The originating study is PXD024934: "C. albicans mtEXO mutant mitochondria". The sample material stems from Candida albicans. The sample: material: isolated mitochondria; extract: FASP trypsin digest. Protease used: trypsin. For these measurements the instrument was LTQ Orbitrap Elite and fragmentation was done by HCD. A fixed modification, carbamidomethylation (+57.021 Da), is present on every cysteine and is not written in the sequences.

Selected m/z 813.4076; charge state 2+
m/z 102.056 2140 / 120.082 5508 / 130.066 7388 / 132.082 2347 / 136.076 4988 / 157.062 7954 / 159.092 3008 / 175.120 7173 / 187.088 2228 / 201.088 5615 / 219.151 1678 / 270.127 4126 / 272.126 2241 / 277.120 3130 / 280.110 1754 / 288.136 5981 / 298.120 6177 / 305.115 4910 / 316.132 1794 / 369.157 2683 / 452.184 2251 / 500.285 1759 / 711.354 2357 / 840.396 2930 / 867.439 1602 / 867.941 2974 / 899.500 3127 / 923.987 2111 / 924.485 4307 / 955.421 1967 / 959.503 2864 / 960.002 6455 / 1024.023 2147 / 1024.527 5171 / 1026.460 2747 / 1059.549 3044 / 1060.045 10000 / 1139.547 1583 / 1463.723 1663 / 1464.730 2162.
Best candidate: VFGFNLLDESDEIK (0.60)
Precursor neutral mass: 1624.801 Da
Assigned peaks:
219.15	a2
102.06	E immonium
120.08	F immonium